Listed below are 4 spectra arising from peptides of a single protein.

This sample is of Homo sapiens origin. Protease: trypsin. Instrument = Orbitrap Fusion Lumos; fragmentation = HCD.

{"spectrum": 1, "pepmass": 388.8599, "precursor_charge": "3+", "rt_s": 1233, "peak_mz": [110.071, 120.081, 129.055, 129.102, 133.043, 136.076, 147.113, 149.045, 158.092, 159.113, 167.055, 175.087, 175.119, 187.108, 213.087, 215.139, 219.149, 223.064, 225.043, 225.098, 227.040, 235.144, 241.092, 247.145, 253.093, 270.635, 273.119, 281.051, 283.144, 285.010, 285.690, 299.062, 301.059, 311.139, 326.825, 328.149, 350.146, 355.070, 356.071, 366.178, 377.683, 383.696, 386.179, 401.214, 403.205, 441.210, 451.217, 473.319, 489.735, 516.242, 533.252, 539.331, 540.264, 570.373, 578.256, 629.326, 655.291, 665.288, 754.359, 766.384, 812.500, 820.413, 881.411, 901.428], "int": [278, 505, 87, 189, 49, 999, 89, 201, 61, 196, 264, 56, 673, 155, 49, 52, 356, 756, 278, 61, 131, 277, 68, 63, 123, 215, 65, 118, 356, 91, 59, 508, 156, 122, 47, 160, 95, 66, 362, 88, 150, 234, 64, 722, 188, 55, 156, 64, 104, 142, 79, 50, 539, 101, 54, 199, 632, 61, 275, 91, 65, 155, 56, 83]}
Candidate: VSPDHLDPER
Conf.: 99%
Fragment ions:
401.21 → y3
175.12 → y1
110.07 → immonium H
383.70 → y6^2+
629.33 → y5
159.11 → a2
187.11 → b2
516.24 → y4
489.74 → y8^2+
350.15 → int. PDH
766.38 → y6
366.18 → int. DHL
533.25 → y9^2+
158.09 → y1-NH3
881.41 → y7
441.21 → y7^2+
578.26 → int. PDHLD
326.83 → y8^3+

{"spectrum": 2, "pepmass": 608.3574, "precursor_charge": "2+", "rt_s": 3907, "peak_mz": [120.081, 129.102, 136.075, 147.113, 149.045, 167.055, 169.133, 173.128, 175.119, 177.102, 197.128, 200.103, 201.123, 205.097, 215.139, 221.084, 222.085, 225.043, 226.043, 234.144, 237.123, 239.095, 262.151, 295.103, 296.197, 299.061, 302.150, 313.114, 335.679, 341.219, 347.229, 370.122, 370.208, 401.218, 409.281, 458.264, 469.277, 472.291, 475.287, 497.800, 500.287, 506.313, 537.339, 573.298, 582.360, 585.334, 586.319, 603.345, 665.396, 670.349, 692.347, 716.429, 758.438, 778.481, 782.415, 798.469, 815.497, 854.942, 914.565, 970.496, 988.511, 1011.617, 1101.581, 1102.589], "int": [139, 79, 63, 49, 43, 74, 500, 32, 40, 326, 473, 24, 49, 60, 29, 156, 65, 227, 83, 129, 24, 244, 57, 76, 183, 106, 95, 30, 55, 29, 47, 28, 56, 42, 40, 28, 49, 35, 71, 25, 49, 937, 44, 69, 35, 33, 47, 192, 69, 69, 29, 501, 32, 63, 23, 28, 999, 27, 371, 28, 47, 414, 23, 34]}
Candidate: GFPVVLQQISK
Conf.: 99%
Fragment ions:
815.50 → y7
506.31 → y9^2+
716.43 → y6
169.13 → int. PV-CO
197.13 → int. PV
1011.62 → y9
914.57 → y8
177.10 → a2
603.35 → y5
296.20 → int. PVV
120.08 → immonium F
234.14 → y2
302.15 → b3
129.10 → y1-H2O
475.29 → y4
665.40 → int. PVVLQQ
205.10 → b2
370.21 → int. LQQ
147.11 → y1
201.12 → int. IS
500.29 → b5
469.28 → int. VLQQ
347.23 → y3
586.32 → y5-NH3
537.34 → int. PVVLQ
401.22 → b4
409.28 → int. PVVL
472.29 → a5
585.33 → y5-H2O
173.13 → int. IS-CO
341.22 → int. VLQ
798.47 → y7-NH3
458.26 → y4-NH3
497.80 → y9-NH3^2+

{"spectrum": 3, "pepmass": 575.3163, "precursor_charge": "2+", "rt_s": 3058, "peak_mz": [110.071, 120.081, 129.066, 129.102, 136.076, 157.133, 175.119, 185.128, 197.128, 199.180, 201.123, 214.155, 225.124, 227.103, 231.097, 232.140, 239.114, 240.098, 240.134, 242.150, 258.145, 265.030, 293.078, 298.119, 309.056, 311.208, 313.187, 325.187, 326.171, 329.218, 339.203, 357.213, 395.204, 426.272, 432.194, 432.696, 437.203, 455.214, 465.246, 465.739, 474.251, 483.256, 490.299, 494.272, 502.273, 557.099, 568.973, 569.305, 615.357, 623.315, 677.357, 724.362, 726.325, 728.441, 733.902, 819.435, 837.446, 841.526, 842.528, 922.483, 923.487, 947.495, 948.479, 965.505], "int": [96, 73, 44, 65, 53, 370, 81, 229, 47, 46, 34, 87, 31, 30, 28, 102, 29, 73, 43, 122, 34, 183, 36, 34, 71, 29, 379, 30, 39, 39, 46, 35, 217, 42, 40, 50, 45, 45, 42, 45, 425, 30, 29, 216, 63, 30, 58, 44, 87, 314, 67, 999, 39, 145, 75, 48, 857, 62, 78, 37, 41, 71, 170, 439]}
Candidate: ALQLTEVYGR
Conf.: 99%
Fragment ions:
724.36 → y6
837.45 → y7
965.51 → y8
474.25 → y8-H2O^2+
313.19 → b3
157.13 → a2
623.32 → y5
185.13 → b2
395.20 → y3
494.27 → y4
948.48 → y8-NH3
242.15 → int. LQ
232.14 → y2
214.16 → int. LQ-CO
175.12 → y1
947.50 → y8-H2O
136.08 → immonium Y
819.44 → y7-H2O
426.27 → b4
483.26 → y8^2+
231.10 → int. TE

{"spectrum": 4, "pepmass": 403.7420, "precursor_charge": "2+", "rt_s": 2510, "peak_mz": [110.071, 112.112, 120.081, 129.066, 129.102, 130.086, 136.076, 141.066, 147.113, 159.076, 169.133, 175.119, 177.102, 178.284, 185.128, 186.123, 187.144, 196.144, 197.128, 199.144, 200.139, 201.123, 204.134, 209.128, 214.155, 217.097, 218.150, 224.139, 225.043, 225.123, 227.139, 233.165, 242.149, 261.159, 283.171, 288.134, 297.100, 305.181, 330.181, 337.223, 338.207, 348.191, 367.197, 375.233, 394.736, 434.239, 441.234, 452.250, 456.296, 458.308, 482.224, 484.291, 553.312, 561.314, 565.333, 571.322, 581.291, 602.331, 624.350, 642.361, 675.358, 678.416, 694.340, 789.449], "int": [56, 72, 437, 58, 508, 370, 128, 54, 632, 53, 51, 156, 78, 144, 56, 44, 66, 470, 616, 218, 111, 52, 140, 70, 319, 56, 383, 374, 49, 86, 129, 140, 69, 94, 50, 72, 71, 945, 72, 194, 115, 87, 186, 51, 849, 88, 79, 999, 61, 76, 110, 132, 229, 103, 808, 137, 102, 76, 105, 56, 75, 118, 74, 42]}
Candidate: QLLFSAK
Conf.: 99%
Fragment ions:
452.25 → y4
305.18 → y3
394.74 → precursor-H2O^2+
565.33 → y5
147.11 → y1
129.10 → y1-H2O
120.08 → immonium F
218.15 → y2
224.14 → b2-H2O
130.09 → y1-NH3
214.16 → a2
337.22 → b3-H2O
233.17 → int. LF-CO
571.32 → b5-H2O
484.29 → b4-H2O
678.42 → y6
338.21 → b3-NH3
200.14 → y2-H2O
261.16 → int. LF
434.24 → y4-H2O
348.19 → int. LFS
225.12 → b2-NH3
330.18 → int. LFS-H2O
242.15 → b2
642.36 → b6-H2O
141.07 → int. SA-H2O
159.08 → int. SA
201.12 → y2-NH3
283.17 → y5^2+

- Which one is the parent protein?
  Zinc finger FYVE domain-containing protein 26 (ZFYVE26, Q68DK2).